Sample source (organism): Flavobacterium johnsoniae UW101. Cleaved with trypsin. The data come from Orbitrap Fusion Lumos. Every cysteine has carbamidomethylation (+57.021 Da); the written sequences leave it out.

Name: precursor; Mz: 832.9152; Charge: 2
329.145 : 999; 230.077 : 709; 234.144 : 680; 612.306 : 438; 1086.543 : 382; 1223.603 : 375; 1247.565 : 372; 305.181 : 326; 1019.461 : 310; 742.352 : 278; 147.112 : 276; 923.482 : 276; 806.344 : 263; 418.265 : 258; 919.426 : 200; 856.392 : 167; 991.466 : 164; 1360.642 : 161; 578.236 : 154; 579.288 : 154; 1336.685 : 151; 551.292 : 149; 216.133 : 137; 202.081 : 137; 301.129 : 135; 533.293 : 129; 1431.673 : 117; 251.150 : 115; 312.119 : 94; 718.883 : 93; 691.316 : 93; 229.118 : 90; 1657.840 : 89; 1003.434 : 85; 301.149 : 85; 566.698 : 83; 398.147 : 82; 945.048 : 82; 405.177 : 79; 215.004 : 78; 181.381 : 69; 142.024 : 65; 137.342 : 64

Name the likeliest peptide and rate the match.
NDVLHYNYIDLASK
Confidence: 0.99
Could also be: -

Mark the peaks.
{"y1": 147.112, "a2": 202.081, "y2-H2O": 216.133, "int(ID)": 229.118, "b2": 230.077, "y2": 234.144, "int(LH)": 251.150, "int(HY)": 301.129, "a3": 301.149, "y3": 305.181, "b3-NH3": 312.119, "b3": 329.145, "y4": 418.265, "y5": 533.293, "a5": 551.292, "int(HYNY)": 578.236, "b5": 579.288, "y10++": 612.306, "b6": 742.352, "b7": 856.392, "y8": 923.482, "a8": 991.466, "b8": 1019.461, "y9": 1086.543, "y10": 1223.603, "b10": 1247.565, "y11": 1336.685, "b11": 1360.642}

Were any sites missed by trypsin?
No missed sites.

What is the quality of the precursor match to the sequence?
m/z (calc) = 832.9176; error = -2.8 ppm.